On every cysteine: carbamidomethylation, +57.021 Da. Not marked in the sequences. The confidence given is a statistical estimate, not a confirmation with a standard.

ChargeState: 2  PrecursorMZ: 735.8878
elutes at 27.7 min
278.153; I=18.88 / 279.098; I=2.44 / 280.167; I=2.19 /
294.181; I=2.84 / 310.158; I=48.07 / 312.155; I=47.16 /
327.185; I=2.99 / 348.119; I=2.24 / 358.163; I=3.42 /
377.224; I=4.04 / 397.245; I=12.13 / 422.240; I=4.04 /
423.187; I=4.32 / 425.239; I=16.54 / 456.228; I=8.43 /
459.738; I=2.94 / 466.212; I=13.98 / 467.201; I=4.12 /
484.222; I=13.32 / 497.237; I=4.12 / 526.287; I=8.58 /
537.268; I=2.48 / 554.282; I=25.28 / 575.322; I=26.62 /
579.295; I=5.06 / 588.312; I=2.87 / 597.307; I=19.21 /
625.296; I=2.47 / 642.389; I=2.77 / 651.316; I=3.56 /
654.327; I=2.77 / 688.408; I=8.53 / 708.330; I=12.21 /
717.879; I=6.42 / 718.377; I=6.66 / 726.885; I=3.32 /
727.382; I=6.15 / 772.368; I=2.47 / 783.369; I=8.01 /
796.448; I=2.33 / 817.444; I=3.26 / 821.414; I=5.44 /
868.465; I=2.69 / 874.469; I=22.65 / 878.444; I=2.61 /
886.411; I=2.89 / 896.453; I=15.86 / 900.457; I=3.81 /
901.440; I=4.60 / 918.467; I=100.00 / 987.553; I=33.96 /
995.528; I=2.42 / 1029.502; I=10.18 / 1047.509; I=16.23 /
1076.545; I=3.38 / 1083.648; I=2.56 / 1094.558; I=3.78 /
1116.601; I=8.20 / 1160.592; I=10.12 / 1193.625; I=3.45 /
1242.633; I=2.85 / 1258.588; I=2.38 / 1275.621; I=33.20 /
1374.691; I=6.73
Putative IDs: {"K(+226.08)ELGELPTVMK": "90%"}
Modified residues: biotinylation on K1; Chemical formula: C65H111N15O19S2; Precursor error: -0.8 ppm; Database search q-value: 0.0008; Taxon: Myxococcus xanthus; Measured neutral mass: 1469.761 Da; Residues whose order the peaks leave open: P7-T8, M10-K11
Matched peaks: 987.55 = y_9, 575.32 = y_5, 874.47 = y_8, 597.31 = b_3, 278.15 = y_2, 896.45 = b_6, 466.21 = b_2-H2O, 484.22 = b_2, 688.41 = y_6, 456.23 = a_2, 1116.60 = y_10, 783.37 = b_5, 727.38 = prec-NH3²⁺, 579.30 = b_3-H2O, 467.20 = b_2-NH3, 377.22 = y_3, 1094.56 = b_8, 1193.63 = b_9, 1076.55 = b_8-H2O, 726.89 = prec-H2O²⁺, 817.44 = y_7, 327.19 = a_1, 588.31 = b_9-H2O²⁺, 654.33 = b_4, 868.47 = a_6, 878.44 = b_6-H2O

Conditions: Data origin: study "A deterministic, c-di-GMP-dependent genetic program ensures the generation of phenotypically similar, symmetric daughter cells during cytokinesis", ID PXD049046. Organism: Myxococcus xanthus. Recorded for this sample: material: cells; treatment: biotin 100 µM and cephalexin 35 µg/ml; time: 4 h; medium: 1% CTT liquid medium; extract: streptavidin enrichment of biotinylated proteins, on-bead tryptic digest. Protease for the digest: trypsin. Instrument: Orbitrap Exploris 480; fragmentation: HCD.